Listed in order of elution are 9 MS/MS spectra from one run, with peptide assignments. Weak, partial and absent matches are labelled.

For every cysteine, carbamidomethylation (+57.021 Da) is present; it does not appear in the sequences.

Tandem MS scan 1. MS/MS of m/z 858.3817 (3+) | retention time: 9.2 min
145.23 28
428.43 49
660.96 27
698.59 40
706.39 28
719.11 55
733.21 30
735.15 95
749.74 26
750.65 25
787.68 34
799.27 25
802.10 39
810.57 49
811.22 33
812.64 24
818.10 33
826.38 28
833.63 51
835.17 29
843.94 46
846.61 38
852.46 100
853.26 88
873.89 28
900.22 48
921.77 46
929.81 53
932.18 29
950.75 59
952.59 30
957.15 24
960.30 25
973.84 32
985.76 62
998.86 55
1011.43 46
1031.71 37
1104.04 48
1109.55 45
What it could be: unassigned

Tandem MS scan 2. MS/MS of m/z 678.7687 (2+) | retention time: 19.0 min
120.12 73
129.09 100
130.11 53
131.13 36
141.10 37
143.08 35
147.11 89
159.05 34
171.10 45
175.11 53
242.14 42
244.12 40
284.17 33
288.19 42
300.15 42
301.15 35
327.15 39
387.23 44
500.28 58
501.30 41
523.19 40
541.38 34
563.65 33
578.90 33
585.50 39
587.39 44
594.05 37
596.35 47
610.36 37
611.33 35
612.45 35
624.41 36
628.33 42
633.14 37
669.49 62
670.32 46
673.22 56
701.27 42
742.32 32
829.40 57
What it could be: no peptide assigned

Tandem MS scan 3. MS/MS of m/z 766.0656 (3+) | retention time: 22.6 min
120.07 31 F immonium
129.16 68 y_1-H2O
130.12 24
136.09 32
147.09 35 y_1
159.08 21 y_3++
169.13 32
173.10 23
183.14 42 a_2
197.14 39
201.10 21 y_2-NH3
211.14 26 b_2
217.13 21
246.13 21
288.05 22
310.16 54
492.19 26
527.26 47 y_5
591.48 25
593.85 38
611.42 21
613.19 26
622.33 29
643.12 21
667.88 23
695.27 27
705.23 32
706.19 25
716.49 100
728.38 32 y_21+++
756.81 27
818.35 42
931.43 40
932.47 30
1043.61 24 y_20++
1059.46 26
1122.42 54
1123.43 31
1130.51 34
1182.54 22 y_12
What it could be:
1) LPAENENFAKPADVTGDPLVAK (60%)

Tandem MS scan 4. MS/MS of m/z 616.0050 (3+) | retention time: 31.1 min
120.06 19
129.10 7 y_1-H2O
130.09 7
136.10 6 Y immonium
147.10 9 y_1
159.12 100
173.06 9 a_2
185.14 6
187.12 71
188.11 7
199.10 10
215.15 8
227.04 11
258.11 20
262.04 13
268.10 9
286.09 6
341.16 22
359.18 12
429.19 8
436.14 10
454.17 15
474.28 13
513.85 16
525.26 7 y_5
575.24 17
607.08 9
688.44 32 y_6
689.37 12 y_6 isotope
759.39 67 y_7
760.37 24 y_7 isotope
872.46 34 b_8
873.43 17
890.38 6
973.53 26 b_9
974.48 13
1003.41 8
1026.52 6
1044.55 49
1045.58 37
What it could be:
1) TVDVLTSRTGGAYIPPAK (45%)
2) KETQMKDLDVITIPSK (5%)

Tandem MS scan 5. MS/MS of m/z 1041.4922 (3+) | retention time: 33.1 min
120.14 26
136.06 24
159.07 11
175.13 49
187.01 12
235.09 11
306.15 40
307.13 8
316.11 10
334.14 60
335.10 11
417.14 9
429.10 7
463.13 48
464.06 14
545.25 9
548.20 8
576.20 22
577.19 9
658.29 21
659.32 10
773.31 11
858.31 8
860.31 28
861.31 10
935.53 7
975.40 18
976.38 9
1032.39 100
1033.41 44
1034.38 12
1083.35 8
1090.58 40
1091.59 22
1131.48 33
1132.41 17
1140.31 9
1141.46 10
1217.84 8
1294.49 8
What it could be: not identified

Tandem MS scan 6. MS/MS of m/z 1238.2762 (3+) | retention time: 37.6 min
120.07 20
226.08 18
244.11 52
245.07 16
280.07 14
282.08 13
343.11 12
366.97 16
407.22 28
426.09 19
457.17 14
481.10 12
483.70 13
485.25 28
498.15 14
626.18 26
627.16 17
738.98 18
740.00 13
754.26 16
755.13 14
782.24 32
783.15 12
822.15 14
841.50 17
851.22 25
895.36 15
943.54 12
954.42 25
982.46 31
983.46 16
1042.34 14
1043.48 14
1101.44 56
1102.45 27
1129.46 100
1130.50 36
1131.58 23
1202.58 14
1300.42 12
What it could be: not identified

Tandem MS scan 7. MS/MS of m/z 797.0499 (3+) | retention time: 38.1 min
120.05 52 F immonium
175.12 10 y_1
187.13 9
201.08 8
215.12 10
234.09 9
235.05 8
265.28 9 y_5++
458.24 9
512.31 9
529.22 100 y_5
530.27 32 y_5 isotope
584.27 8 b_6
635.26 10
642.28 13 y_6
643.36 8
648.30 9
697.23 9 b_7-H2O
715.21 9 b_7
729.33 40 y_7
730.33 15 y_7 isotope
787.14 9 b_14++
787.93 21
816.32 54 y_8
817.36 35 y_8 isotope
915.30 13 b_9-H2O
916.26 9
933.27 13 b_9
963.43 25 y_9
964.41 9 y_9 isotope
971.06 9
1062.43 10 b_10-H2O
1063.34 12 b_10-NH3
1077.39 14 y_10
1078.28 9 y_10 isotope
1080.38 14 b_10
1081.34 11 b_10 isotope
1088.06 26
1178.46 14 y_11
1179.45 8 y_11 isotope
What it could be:
1) TPTVNAMMSFMTNFSSLPSGLR (99%)

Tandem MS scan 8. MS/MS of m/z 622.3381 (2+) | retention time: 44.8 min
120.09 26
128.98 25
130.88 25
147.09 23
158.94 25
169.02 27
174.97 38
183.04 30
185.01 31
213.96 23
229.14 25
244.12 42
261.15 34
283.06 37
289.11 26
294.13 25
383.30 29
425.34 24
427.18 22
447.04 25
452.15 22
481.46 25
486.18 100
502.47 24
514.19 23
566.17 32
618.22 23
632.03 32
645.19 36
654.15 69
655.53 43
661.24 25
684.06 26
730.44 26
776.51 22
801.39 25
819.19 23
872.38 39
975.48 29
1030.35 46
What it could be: no peptide assigned

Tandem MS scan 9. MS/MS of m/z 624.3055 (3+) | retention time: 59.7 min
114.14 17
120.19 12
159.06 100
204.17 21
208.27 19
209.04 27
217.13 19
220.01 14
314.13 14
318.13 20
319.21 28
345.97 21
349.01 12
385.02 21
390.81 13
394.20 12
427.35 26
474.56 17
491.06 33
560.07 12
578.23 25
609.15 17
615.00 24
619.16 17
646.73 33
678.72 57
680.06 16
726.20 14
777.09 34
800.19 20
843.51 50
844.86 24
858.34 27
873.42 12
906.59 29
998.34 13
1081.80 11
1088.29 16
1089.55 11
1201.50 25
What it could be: unassigned

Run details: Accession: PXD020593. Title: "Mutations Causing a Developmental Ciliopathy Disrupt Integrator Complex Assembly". The study's record names Drosophila melanogaster and Homo sapiens. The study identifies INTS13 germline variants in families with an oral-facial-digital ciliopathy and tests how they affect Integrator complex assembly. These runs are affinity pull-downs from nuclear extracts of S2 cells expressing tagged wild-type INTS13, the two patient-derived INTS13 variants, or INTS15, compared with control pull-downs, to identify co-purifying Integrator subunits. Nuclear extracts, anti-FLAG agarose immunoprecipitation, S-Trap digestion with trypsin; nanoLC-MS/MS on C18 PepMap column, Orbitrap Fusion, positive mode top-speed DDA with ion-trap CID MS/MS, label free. Sample details: strain: S2. The protease used was trypsin. Instrument for these spectra: Orbitrap Fusion. Fragment masses are of low resolution, good to about 0.5 m/z.